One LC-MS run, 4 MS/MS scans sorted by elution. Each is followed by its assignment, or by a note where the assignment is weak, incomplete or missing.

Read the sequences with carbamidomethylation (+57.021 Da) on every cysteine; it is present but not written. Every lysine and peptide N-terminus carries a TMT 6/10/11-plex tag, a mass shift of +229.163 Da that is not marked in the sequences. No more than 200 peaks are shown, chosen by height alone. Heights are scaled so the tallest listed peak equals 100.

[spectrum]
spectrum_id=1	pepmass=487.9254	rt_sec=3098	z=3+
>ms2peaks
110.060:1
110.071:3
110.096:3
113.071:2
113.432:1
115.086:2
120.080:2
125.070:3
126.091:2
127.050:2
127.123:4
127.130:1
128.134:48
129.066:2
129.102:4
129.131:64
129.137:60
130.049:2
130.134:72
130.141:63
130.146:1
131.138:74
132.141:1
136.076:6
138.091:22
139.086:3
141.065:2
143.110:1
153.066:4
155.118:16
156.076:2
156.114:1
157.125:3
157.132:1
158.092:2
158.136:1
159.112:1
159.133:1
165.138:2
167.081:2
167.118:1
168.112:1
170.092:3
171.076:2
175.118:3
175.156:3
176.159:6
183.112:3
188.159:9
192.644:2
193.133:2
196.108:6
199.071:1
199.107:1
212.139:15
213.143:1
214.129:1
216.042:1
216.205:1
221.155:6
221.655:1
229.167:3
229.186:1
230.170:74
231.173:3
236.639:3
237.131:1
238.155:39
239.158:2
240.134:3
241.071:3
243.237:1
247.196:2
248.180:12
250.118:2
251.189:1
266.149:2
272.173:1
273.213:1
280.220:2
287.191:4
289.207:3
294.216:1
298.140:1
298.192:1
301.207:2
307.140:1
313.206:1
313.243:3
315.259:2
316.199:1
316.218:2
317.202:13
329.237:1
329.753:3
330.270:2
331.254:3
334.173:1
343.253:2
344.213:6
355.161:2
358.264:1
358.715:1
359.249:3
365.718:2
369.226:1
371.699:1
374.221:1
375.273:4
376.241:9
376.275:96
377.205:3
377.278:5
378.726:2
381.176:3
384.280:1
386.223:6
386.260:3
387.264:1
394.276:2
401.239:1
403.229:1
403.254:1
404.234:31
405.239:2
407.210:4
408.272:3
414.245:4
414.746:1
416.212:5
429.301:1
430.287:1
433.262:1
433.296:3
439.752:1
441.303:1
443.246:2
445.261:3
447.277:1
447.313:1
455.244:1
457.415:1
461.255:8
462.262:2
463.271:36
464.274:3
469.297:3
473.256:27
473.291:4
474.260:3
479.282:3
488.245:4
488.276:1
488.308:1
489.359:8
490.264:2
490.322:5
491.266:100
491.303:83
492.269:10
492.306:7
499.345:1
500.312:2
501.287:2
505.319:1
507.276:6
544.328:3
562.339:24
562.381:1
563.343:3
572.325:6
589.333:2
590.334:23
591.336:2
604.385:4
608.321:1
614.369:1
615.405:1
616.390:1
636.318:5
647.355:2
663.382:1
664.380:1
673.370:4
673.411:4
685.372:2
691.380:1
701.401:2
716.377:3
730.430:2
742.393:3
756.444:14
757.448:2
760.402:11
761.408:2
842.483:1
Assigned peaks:
* 491.266 = b3+
* 376.275 = y1+
* 491.303 = y2+
* 131.138 = tag reporter
* 230.170 = cleaved tag
* 130.134 = tag reporter
* 129.131 = tag reporter
* 130.141 = tag reporter
* 129.137 = tag reporter
* 128.134 = tag reporter
* 463.271 = a3+
* 404.234 = b2+
* 473.256 = b3-H2O+
* 562.339 = a4+
* 590.334 = b4+
* 317.202 = b1+
* 760.402 = b6-H3PO4+
* 492.269 = b3+ isotope
* 376.241 = a2+
* 492.306 = y2+ isotope
* 572.325 = b4-H2O+
* 386.223 = b2-H2O+
* 377.278 = y1+ isotope
* 473.291 = y2-H2O+
* 604.385 = y3+
* 673.370 = b5-H2O+
* 127.123 = tag reporter
* 673.411 = y4-H3PO4+
* 464.274 = a3+ isotope
* 289.207 = a1+
* 231.173 = cleaved tag isotope
* 474.260 = b3-H2O+ isotope
* 359.249 = y1-NH3+
* 563.343 = a4+ isotope
* 591.336 = b4+ isotope
* 761.408 = b6-H3PO4+ isotope
* 405.239 = b2+ isotope
* 127.130 = tag reporter
* 130.146 = tag reporter
* 132.141 = tag reporter isotope
* 663.382 = a5+
* 691.380 = b5+
* 358.264 = y1-H2O+
Call: SSSVTS[+79.9663]IDK (confidence 60%) or SSSVT[+79.9663]SIDK (confidence 35%)
The doubt is over which residue is modified.

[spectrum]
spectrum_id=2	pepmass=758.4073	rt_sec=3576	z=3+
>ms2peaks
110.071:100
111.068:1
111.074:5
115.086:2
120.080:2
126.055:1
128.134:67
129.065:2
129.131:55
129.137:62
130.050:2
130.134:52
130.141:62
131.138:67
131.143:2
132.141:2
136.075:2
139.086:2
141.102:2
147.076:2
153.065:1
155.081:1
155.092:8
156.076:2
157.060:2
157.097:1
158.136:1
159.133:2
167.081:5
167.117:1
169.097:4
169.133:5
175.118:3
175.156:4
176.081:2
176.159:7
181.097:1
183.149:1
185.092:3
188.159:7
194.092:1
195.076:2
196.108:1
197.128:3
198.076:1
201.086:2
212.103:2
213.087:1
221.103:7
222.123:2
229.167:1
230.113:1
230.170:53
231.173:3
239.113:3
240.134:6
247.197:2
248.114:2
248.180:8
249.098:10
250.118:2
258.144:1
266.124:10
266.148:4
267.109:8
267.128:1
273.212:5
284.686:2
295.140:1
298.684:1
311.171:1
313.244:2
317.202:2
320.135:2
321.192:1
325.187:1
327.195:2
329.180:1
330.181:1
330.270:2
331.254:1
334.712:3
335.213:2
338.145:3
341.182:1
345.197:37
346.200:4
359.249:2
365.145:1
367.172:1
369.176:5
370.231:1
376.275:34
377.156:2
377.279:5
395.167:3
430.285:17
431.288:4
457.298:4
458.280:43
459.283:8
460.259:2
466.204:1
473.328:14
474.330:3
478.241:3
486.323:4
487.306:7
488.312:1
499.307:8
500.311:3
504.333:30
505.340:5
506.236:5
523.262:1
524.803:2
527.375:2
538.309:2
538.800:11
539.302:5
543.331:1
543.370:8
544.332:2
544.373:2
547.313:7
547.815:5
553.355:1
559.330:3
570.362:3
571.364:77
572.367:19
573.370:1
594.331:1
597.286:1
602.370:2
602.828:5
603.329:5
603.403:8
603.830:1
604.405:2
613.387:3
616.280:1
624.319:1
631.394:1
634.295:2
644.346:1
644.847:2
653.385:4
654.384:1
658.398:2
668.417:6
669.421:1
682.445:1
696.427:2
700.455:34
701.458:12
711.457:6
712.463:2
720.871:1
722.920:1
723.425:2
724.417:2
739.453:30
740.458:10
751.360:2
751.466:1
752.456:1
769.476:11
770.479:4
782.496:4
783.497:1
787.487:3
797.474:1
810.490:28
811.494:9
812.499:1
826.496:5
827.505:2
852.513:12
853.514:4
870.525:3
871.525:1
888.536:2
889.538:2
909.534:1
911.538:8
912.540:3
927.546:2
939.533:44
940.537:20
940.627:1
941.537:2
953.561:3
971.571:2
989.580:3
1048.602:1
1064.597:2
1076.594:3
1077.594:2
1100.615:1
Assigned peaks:
* 110.071 = imm. H
* 571.364 = b3+
* 128.134 = tag reporter
* 131.138 = tag reporter
* 130.141 = tag reporter
* 129.137 = tag reporter
* 129.131 = tag reporter
* 230.170 = cleaved tag
* 130.134 = tag reporter
* 939.533 = b7+
* 458.280 = b2+
* 345.197 = b1+
* 376.275 = y1+
* 700.455 = y4+
* 504.333 = y2+
* 739.453 = b5+
* 810.490 = b6+
* 940.537 = b7+ isotope
* 572.367 = b3+ isotope
* 430.285 = a2+
* 701.458 = y4+ isotope
* 769.476 = y5-H2O+
* 538.800 = b8++
* 740.458 = b5+ isotope
* 266.124 = int(HQ)
* 249.098 = int(EH-H2O)
* 811.494 = b6+ isotope
* 543.370 = a3+
* 603.403 = y3+
* 267.109 = int(EH)
* 459.283 = b2+ isotope
* 911.538 = a7+
* 487.306 = y2-NH3+
* 668.417 = b4+
* 240.134 = int(PAA)
* 711.457 = a5+
* 169.133 = int(PV-CO)
* 539.302 = b8++ isotope
* 603.329 = b9++ isotope
* 369.176 = int(PAAE)
* 505.340 = y2+ isotope
* 602.828 = b9++
* 506.236 = int(PAAEH)
* 377.279 = y1+ isotope
* 111.074 = imm. H isotope
* 167.081 = int(SP-H2O)
* 169.097 = int(PA)
* 770.479 = y5-H2O+ isotope
* 782.496 = a6+
* 346.200 = b1+ isotope
* 431.288 = a2+ isotope
* 486.323 = y2-H2O+
* 912.540 = a7+ isotope
* 1076.594 = b8+
* 185.092 = int(SP)
* 231.173 = cleaved tag isotope
* 870.525 = y6-H2O+
* 787.487 = y5+
* 239.113 = int(EH-CO)
* 197.128 = int(PV)
* 395.167 = int(EHQ)
* 338.145 = int(AEH)
* 131.143 = tag reporter
* 604.405 = y3+ isotope
* 132.141 = tag reporter isotope
* 317.202 = a1+
* 141.102 = int(PA-CO)
* 888.536 = y6+
* 971.571 = y7-H3PO4+
* 941.537 = b7+ 2nd isotope
* 1077.594 = b8+ isotope
* 544.373 = a3+ isotope
* 377.156 = int(EHQ-H2O)
* 320.135 = int(AEH-H2O)
* 712.463 = a5+ isotope
* 201.086 = int(AE)
* 359.249 = y1-NH3+
* 644.847 = b10-H3PO4++ isotope
* 889.538 = y6+ isotope
* 634.295 = int(PAAEHQ)
* 871.525 = y6-H2O+ isotope
* 325.187 = int(PVQ)
* 644.346 = b10-H3PO4++
* 783.497 = a6+ isotope
* 1048.602 = a8+
* 573.370 = b3+ 2nd isotope
* 682.445 = y4-H2O+
* 603.830 = b9++ 2nd isotope
* 669.421 = b4+ isotope
* 553.355 = b3-H2O+
* 157.097 = int(SP-CO)
* 488.312 = y2-NH3+ isotope
* 812.499 = b6+ 2nd isotope
* 267.128 = int(HQ) isotope
* 466.204 = int(AEHQ)
Call: DILPAAEHQT[+79.9663]TSPVQK (confidence 70%) or DILPAAEHQTTS[+79.9663]PVQK (confidence 10%) or DILPAAEHQTT[+79.9663]SPVQK (confidence 5%)
The doubt is over which residue is modified.

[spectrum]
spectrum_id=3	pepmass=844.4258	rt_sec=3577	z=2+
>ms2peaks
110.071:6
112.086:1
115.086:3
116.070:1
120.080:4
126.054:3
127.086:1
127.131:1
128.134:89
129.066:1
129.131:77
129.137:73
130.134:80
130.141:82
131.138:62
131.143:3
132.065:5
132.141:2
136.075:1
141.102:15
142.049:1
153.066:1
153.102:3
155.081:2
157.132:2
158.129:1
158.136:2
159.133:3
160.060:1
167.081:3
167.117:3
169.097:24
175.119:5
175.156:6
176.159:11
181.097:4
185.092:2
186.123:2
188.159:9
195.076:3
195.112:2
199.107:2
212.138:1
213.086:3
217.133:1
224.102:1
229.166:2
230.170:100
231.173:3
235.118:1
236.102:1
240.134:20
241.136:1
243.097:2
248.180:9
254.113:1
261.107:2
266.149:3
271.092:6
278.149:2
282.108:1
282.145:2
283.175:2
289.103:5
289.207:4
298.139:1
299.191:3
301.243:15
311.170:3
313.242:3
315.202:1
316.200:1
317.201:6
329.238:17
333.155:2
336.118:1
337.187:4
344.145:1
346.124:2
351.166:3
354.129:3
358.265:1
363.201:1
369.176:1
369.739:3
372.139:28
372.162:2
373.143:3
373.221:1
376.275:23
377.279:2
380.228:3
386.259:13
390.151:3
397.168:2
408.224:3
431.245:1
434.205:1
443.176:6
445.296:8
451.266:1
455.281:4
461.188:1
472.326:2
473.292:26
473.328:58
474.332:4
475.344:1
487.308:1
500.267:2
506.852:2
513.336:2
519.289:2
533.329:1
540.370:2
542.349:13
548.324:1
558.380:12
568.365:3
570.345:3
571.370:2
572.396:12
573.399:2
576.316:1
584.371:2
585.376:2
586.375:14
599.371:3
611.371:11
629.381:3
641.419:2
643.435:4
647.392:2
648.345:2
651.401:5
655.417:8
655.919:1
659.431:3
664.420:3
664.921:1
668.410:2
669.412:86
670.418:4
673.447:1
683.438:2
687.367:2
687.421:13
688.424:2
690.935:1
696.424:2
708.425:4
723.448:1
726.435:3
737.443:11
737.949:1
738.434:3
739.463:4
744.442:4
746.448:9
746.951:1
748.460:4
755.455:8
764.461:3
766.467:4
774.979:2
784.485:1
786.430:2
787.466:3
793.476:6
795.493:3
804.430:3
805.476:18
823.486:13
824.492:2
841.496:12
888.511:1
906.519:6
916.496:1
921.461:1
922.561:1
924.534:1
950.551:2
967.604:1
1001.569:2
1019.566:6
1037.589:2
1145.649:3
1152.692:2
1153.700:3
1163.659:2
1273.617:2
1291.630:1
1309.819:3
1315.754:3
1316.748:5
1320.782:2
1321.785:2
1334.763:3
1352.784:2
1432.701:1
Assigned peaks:
* 230.170 = cleaved tag
* 128.134 = tag reporter
* 669.412 = b5-H3PO4+
* 130.141 = tag reporter
* 130.134 = tag reporter
* 129.131 = tag reporter
* 129.137 = tag reporter
* 131.138 = tag reporter
* 473.328 = y2+
* 473.292 = b3+
* 376.275 = y1+
* 329.238 = b1+
* 301.243 = a1+
* 586.375 = b4+
* 386.259 = b2+
* 823.486 = y6-H3PO4+
* 542.349 = y3-H3PO4+
* 558.380 = a4+
* 445.296 = a3+
* 474.332 = y2+ isotope
* 670.418 = b5-H3PO4+ isotope
* 455.281 = b3-H2O+
* 766.467 = b6-H3PO4+
* 629.381 = y4-H3PO4+
* 568.365 = b4-H2O+
* 231.173 = cleaved tag isotope
* 726.435 = y5-H3PO4+
* 131.143 = tag reporter
* 282.145 = int(PPS)
* 950.551 = b8-H3PO4+
* 377.279 = y1+ isotope
* 132.141 = tag reporter isotope
* 824.492 = y6-H3PO4+ isotope
* 127.131 = tag reporter
* 921.461 = y6+
* 358.265 = a2+
Call: VGSLT[+79.9663]PPSS[+79.9663]PK (confidence 95%)
Theoretical neutral mass: 1686.8401 Da
Precursor mass error: -1.8 ppm
Share of listed intensity explained: 61%

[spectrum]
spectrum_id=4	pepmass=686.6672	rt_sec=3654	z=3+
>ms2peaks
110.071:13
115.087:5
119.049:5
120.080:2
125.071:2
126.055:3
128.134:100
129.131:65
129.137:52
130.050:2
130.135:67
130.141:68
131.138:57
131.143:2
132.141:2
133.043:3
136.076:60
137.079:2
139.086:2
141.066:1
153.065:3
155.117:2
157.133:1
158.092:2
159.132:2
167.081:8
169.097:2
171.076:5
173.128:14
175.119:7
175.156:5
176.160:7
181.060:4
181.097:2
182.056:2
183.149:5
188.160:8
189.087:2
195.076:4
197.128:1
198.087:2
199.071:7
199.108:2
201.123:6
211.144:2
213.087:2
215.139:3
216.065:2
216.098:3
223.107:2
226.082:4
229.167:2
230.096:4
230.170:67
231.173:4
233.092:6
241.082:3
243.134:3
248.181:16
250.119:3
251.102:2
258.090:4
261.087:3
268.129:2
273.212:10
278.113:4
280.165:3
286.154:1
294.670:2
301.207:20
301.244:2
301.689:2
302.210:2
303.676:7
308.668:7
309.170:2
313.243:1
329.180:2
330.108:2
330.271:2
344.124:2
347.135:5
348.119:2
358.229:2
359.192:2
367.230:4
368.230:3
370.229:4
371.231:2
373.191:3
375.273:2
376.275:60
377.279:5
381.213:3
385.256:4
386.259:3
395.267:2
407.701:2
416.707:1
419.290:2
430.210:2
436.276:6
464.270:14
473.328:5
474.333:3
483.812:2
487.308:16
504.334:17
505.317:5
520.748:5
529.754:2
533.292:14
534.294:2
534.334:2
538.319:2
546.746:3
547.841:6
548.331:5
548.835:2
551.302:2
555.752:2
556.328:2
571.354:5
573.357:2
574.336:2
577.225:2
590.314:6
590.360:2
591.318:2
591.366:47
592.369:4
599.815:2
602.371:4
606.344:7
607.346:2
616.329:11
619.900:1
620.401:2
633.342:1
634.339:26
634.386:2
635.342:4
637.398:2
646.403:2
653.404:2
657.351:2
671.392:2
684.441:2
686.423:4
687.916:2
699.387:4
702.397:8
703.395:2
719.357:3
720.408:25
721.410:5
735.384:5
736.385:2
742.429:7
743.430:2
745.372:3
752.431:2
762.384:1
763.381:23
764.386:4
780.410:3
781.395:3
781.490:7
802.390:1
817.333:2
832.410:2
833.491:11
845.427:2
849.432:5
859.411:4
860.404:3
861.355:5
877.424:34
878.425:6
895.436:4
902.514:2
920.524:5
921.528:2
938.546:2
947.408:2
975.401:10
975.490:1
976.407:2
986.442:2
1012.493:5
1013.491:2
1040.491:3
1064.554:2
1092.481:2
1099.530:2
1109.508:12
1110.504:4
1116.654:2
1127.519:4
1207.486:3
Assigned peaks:
* 128.134 = tag reporter
* 130.141 = tag reporter
* 230.170 = cleaved tag
* 130.135 = tag reporter
* 129.131 = tag reporter
* 376.275 = y1+
* 136.076 = imm. Y
* 131.138 = tag reporter
* 129.137 = tag reporter
* 591.366 = y3+
* 877.424 = b6-H3PO4+
* 634.339 = b4-H3PO4+
* 720.408 = y4+
* 763.381 = b5-H3PO4+
* 301.207 = b1+
* 504.334 = y2+
* 487.308 = y2-NH3+
* 533.292 = b3-H3PO4+
* 464.270 = b2+
* 173.128 = int(SL-CO)
* 833.491 = y5+
* 975.401 = b6+
* 273.212 = a1+
* 702.397 = y4-H2O+
* 590.314 = y8-H2O++
* 201.123 = int(SL)
* 436.276 = a2+
* 233.092 = int(YS-H2O)
* 878.425 = b6-H3PO4+ isotope
* 377.279 = y1+ isotope
* 920.524 = y6+
* 861.355 = b5+
* 721.410 = y4+ isotope
* 592.369 = y3+ isotope
* 231.173 = cleaved tag isotope
* 764.386 = b5-H3PO4+ isotope
* 278.113 = int(NY)
* 1127.519 = b8-H3PO4+
* 635.342 = b4-H3PO4+ isotope
* 215.139 = int(LE-CO)
* 1207.486 = b8-H2O+
* 1040.491 = b7-H3PO4+
* 250.119 = int(NY-CO)
* 243.134 = int(LE)
* 216.098 = int(SQ)
* 534.294 = b3-H3PO4+ isotope
* 573.357 = y3-H2O+
* 137.079 = imm. Y isotope
* 131.143 = tag reporter
* 251.102 = int(YS)
* 574.336 = y3-NH3+
* 198.087 = int(SQ-H2O)
* 921.528 = y6+ isotope
* 302.210 = b1+ isotope
* 132.141 = tag reporter isotope
* 223.107 = int(YS-CO)
* 976.407 = b6+ isotope
* 947.408 = a6+
* 703.395 = y4-H2O+ isotope
* 902.514 = y6-H2O+
Call: AYS[+79.9663]TENYSLESQK (confidence 85%) or AYST[+79.9663]ENYSLESQK (confidence 15%)
The doubt is over which residue is modified.
Theoretical neutral mass: 2056.9760 Da
Precursor mass error: +1.8 ppm
Share of listed intensity explained: 69%

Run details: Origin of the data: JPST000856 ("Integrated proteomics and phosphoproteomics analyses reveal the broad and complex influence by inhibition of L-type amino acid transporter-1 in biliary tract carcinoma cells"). Source species: Homo sapiens. Sample details: strain: KKU-100; material: biliary tract cancer cells; extract: IMAC phosphopeptide enrichment. The proteins underwent trypsin digestion. Instrument | Q Exactive.